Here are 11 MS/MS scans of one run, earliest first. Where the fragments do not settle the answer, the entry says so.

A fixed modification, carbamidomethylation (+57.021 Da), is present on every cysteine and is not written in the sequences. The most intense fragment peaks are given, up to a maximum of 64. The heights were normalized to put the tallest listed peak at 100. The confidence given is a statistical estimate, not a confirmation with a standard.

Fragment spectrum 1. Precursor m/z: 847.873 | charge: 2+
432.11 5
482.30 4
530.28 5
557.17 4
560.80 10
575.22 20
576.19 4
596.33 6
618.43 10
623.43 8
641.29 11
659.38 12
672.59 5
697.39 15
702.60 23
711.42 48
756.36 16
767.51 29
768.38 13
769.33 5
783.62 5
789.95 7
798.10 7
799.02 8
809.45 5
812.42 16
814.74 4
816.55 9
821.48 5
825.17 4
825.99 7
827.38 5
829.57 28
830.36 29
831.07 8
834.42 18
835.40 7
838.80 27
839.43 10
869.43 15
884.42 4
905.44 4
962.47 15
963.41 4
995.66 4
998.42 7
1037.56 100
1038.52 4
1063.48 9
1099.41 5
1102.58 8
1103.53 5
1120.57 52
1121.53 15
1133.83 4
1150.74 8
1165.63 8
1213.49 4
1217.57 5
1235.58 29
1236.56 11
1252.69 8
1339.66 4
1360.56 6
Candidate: TGDWN[Deamidated]GTGAHTNFSTK (0.99)
Share of listed intensity explained: 44%
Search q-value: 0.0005
Fragment matches: a4 = 432.11; y4 = 482.30; b5-H2O = 557.17; y11(2+) = 560.80; b5 = 575.22; b5 13C = 576.19; y5 = 596.33; y12(2+) = 618.43; y6 = 697.39; y13(2+) = 711.42; y7 = 834.42; y7 13C = 835.40; p-H2O(2+) = 838.80; y8 = 905.44; y9 = 962.47; y9 13C = 963.41; b10 = 998.42; y10 = 1063.48; b11 = 1099.41; y11-H2O = 1102.58; y11 = 1120.57; y11 13C = 1121.53; b12 = 1213.49; y12-H2O = 1217.57; y12 = 1235.58; y12 13C = 1236.56; b13 = 1360.56

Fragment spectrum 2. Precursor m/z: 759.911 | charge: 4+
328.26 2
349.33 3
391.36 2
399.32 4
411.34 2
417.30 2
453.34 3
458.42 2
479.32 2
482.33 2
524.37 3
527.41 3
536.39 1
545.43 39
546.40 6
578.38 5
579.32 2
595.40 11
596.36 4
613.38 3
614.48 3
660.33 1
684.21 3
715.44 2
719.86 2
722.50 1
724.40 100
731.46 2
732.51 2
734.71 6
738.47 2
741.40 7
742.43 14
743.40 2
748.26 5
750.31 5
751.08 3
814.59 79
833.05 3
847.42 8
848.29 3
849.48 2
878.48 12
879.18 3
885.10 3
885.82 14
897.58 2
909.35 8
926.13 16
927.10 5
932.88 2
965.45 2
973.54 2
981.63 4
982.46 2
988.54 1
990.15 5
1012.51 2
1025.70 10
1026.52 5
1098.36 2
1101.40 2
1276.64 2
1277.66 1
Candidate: AAPAANVPAAPGAPAPKPGAANAKPPSFIADAR selected as M+2 (0.15); AAPAAN[Deamidated]VPAAPGAPAPKPGAANAKPPSFIADAR selected as M+1 (0.10)
A deamidated peptide is hard to tell from a heavier isotope of the unmodified one.
Fragment matches under the best match: y5 = 545.43; y5 13C = 546.40; b7-NH3 = 578.38; b7-NH3 13C = 579.32; b7 = 595.40; b7 13C = 596.36; y26(3+) = 814.59

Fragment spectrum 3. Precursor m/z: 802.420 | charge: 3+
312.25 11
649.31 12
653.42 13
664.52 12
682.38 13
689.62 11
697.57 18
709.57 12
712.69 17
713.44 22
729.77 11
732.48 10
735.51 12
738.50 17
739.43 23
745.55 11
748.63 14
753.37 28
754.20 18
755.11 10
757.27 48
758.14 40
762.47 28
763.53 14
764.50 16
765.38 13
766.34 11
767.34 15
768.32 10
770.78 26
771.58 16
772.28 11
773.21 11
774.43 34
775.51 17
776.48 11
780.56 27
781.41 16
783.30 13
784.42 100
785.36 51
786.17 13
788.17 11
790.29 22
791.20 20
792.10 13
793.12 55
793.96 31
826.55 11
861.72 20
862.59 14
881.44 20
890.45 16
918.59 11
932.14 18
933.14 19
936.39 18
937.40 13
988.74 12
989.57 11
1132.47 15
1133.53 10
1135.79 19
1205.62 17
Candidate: ISDLIYRPHEEAVQALEQHR selected as M+1 (0.85)
Share of listed intensity explained: 15%
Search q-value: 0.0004
Source protein: Uncharacterized protein (CHLRE_06g268450v5, A0A2K3DN52)
Species: Chlamydomonas reinhardtii
Fragment matches: y2 = 312.25; y5 = 682.38; y6 = 753.37; y6 13C = 754.20; b13(2+) = 762.47; y13(2+) = 772.28; b14(2+) = 826.55; y7 = 881.44; b16(2+) = 918.59; y15(2+) = 932.14; y16(2+) = 988.74

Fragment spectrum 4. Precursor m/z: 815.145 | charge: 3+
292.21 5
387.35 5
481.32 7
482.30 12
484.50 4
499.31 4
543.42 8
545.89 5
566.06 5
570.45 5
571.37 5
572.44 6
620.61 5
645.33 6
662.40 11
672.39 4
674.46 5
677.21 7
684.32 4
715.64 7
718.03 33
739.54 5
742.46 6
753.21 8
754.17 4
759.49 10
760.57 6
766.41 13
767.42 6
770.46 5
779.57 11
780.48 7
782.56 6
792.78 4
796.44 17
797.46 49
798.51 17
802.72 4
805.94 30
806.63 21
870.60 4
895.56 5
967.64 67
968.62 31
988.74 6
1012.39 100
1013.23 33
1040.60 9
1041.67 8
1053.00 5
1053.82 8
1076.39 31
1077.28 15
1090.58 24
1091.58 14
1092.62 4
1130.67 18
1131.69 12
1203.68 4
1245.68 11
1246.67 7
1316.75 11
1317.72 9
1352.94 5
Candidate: YKKPAQLVLVVLPVKPSDEYR selected as M+1 (0.85)
Share of listed intensity explained: 32%
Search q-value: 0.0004
Source protein: Argonaute-like protein (CHLRE_04g214250v5, A0A2K3DTU5)
Species: Chlamydomonas reinhardtii
Fragment matches: b2 = 292.21; b4-H2O = 499.31; y9(2+) = 545.89; b11(2+) = 620.61; b12(2+) = 677.21; y19(3+) = 718.03; y6 = 766.41; y6 13C = 767.42; b18(2+) = 988.74; y18(2+) = 1012.39; y19(2+) = 1076.39; y9 = 1090.58; y9 13C = 1091.58; y10 = 1203.68; b12 = 1352.94

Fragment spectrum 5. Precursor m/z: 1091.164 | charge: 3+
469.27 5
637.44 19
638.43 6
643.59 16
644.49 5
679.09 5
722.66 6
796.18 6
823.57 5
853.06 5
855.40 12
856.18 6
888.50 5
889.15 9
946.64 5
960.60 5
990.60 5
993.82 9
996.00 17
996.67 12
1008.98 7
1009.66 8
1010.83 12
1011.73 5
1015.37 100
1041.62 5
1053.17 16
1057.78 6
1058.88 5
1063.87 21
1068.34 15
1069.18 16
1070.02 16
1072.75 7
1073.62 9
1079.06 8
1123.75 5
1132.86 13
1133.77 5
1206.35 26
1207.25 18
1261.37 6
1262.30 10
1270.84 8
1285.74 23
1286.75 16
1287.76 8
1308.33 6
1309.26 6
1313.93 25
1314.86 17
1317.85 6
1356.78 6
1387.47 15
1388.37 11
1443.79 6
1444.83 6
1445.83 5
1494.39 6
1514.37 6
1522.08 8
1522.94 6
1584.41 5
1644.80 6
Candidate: INGPDM[Oxidation]SQFEDEDANFSAPVEHSVPAPQPK selected as M+2 (0.50); INGPDM[Oxidation]SQFEDEDAN[Deamidated]FSAPVEHSVPAPQPK selected as M+1 (0.45)
A deamidated peptide is hard to tell from a heavier isotope of the unmodified one.
Source protein: Uncharacterized protein (CHLRE_06g308850v5, A0A2K3DRI2)
Species: Chlamydomonas reinhardtii
Fragment matches under the best match: y4 = 469.27; y6 = 637.44; y6 13C = 638.43; y12(2+) = 643.59; y13(2+) = 679.09; y15(2+) = 796.18; y8 = 823.57; y16(2+) = 853.06; y17(2+) = 888.50; y9 = 960.60; y27(3+) = 996.00; y19(2+) = 1010.83; b19(2+) = 1041.62; y29(3+) = 1053.17; y20(2+) = 1068.34; y21(2+) = 1132.86; y22(2+) = 1206.35; y12 = 1285.74; y12 13C = 1286.75; y24(2+) = 1313.93; y13 = 1356.78; y25(2+) = 1387.47; y14 = 1443.79; y26(2+) = 1444.83; b13 = 1494.39; y28(2+) = 1522.08

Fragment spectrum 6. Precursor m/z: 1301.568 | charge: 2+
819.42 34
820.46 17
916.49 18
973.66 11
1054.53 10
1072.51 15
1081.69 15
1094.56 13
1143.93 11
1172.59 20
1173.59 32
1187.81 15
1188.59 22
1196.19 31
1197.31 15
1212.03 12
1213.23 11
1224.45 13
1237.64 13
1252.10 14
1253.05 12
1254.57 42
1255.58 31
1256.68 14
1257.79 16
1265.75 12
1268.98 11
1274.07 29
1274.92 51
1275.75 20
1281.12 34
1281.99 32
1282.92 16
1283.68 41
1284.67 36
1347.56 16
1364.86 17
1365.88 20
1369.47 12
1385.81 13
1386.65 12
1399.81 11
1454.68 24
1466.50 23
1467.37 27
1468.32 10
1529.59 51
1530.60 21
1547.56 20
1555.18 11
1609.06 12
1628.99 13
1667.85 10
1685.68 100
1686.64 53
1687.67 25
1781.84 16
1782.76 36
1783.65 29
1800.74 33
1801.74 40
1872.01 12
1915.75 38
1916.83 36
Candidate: LLAAAFVDDGVCDCCDGSDEVKGK selected as M+1 (0.99)
Share of listed intensity explained: 44%
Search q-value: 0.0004
Source protein: Glucosidase 2 subunit beta (CHLRE_17g725350v5, A0A2K3CQK9)
Species: Chlamydomonas reinhardtii
Fragment matches: y8 = 819.42; y8 13C = 820.46; b9 = 916.49; b10 = 973.66; b11-H2O = 1054.53; b11 = 1072.51; y19(2+) = 1081.69; y10 = 1094.56; y11 = 1254.57; y11 13C = 1255.58; b13 = 1347.56; y12 = 1369.47; y13 = 1529.59; y13 13C = 1530.60; b15 = 1667.85; y15 = 1685.68; y15 13C = 1686.64; b16 = 1782.76; y16 = 1800.74; y16 13C = 1801.74; y17 = 1915.75; y17 13C = 1916.83

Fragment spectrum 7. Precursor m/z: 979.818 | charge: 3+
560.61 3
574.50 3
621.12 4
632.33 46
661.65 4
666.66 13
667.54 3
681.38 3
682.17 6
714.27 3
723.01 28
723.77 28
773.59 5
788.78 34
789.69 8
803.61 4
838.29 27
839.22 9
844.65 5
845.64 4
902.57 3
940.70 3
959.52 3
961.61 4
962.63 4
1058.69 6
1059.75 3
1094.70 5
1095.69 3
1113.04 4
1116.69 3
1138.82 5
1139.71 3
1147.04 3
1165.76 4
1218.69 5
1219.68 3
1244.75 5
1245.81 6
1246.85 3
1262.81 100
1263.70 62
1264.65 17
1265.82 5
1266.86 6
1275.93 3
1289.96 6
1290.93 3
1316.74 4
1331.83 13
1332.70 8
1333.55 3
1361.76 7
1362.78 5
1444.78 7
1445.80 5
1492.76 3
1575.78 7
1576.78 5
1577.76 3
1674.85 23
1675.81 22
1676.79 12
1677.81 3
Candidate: NMISGAAQADVCLLMVPADGNFTTAIQK selected as M+1 (0.90); NMISGAAQADVCLLMVPADGN[Deamidated]FTTAIQK (0.05)
A deamidated peptide is hard to tell from a heavier isotope of the unmodified one.
Share of listed intensity explained: 67%
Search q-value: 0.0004
Fragment matches under the best match: y5 = 560.61; b6 = 574.50; y6 = 661.65; b13(2+) = 666.66; b14(2+) = 723.01; b8 = 773.59; b15(2+) = 788.78; y15(2+) = 803.61; b16(2+) = 838.29; b9 = 844.65; b10 = 959.52; y9-H2O = 961.61; b11 = 1058.69; b11 13C = 1059.75; y10 = 1094.70; y10 13C = 1095.69; y11 = 1165.76; b12 = 1218.69; b12 13C = 1219.68; y12-H2O = 1244.75; y12 = 1262.81; y12 13C = 1263.70; y25(2+) = 1289.96; b13 or b26(2+) = 1331.83; y13 = 1361.76; y13 13C = 1362.78; b14 = 1444.78; b14 13C = 1445.80; y14 = 1492.76; b15 = 1575.78; b15 13C = 1576.78; b16 = 1674.85; b16 13C = 1675.81

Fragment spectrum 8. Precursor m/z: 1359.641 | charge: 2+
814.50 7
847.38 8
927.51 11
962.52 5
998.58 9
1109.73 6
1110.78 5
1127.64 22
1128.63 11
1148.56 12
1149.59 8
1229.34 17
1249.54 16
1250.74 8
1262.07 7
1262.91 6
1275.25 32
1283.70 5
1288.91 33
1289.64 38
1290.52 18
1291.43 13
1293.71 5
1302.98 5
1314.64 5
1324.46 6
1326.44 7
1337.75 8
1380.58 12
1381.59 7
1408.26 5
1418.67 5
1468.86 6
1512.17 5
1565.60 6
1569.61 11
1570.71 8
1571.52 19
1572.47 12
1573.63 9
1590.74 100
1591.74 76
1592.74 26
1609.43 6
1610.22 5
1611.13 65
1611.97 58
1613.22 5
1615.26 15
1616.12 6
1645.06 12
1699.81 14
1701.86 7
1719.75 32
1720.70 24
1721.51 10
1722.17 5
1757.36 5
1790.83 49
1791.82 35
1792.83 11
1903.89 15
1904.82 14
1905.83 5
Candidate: LFGPEAAQIAEPLMTGEDFAFFCR selected as M+1 (0.90)
Share of listed intensity explained: 51%
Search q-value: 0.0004
Source protein: Peptidase M20 dimerisation domain-containing protein (CHLRE_17g728100v5, A0A2K3CQS1)
Species: Chlamydomonas reinhardtii
Fragment matches: b8 = 814.50; y6 = 847.38; b9 = 927.51; y7 = 962.52; b10 = 998.58; b11-H2O = 1109.73; b11-H2O 13C = 1110.78; b11 = 1127.64; b11 13C = 1128.63; y9 = 1148.56; y9 13C = 1149.59; y22(2+) = 1229.34; y10 = 1249.54; y23-H2O(2+) = 1293.71; b13 = 1337.75; y11 = 1380.58; y11 13C = 1381.59; b14 = 1468.86; y13 = 1590.74; y13 13C = 1591.74; y14-H2O = 1701.86; y14 = 1719.75; y14 13C = 1720.70; y15 = 1790.83; y15 13C = 1791.82; y16 = 1903.89; y16 13C = 1904.82

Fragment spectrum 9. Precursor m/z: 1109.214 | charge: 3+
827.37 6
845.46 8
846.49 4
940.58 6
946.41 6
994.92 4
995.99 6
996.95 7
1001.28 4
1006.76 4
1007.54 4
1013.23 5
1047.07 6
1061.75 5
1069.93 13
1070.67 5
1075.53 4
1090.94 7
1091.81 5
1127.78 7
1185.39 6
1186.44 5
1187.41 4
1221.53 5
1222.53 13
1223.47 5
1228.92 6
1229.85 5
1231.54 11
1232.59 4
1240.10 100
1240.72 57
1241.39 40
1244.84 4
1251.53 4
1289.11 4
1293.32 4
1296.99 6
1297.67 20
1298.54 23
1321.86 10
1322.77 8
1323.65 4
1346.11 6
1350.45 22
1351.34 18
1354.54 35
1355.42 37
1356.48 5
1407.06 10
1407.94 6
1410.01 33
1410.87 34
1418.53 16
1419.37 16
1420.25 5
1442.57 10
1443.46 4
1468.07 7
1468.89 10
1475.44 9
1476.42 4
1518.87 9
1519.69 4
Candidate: WTTVQNDPQDFN[Deamidated]SFTALLGIADRLEDVEK selected as M+2 (0.70); WTTVQNDPQ[Deamidated]DFNSFTALLGIADRLEDVEK selected as M+2 (0.15)
Fragment matches under the best match: b7 = 845.46; b7 13C = 846.49; y19(2+) = 1069.93; y20(2+) = 1127.78; b10 = 1185.39; b10 13C = 1186.44; y22(2+) = 1240.10; y23(2+) = 1297.67; y24(2+) = 1354.54; y25(2+) = 1418.53; b26(2+) = 1475.44; y27(2+) = 1518.87

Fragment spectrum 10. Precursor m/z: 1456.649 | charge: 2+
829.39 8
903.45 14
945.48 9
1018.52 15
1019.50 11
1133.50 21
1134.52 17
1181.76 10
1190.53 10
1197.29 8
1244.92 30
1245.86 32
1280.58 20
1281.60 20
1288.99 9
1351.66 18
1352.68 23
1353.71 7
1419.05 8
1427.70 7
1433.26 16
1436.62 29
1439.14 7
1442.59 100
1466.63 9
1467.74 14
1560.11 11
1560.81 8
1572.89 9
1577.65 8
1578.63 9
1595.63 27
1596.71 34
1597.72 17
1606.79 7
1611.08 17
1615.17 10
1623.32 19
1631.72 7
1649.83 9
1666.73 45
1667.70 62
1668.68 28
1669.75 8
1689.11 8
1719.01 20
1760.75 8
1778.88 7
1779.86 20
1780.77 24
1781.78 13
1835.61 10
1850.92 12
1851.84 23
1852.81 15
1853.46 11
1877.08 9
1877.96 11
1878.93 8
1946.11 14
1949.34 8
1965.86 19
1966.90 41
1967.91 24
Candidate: VDADFLANVDALAEDAFDDQCTGANPR selected as M+2 (0.80); VDADFLAN[Deamidated]VDALAEDAFDDQCTGANPR selected as M+1 (0.10)
A deamidated peptide is hard to tell from a heavier isotope of the unmodified one.
Fragment matches under the best match: b8-NH3 = 829.39; y8 = 903.45; b9 = 945.48; y9 = 1018.52; y9 13C = 1019.50; y10 = 1133.50; y10 13C = 1134.52; y11 = 1280.58; y12 = 1351.66; b14-NH3 = 1427.70; y13 = 1466.63; y14-H2O = 1577.65; y14-NH3 = 1578.63; y14 = 1595.63; y15 = 1666.73; b17-NH3 = 1760.75; y16 = 1779.86; y16 13C = 1780.77; y17 = 1850.92; y18 = 1965.86

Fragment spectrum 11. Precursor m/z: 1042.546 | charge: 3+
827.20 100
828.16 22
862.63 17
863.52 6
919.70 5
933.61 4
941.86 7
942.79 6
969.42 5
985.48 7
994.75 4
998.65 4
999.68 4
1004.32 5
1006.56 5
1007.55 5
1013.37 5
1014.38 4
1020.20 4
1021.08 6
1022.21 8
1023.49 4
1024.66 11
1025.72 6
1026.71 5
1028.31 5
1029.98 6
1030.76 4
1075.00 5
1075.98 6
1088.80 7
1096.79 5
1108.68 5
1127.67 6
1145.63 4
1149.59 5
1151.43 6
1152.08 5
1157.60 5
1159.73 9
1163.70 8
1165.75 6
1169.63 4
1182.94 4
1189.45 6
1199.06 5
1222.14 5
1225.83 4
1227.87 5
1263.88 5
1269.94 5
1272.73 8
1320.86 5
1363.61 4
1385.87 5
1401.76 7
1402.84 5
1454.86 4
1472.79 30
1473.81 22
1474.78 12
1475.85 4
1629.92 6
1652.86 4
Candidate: VCVATDLLALTMLAPPGEWGADIVIGSAQR selected as M+1 (0.45)
Fragment matches: y16(2+) = 827.20; y17(2+) or b17(2+) = 862.63; b11 = 1157.60; y12 = 1272.73; b14-H2O = 1454.86; b14 = 1472.79; b14 13C = 1473.81; y16 = 1652.86

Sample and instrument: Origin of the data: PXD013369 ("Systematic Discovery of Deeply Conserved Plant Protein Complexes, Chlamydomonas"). In terms of species, the sample is from Chlamydomonas reinhardtii. Native lysis (liquid N2 grinding, freeze-thaw, NP40 buffer, sonication) or CelLytic PN nuclear extraction; SEC (BioSep-SEC-s4000) or mixed-bed ion exchange (PolyWAX-PolyWAX-PolyCAT); trypsin digestion (SP3 or in solution); C18 desalting; 75 min topspeed CID LC-MS/MS on Orbitrap Fusion or Fusion Lumos. Sample details: run type: fraction series; material: whole cells; fraction: 50. The sample was digested using trypsin. The spectra were recorded with CID fragmentation. The fragment scans are low resolution (about ±0.5 m/z).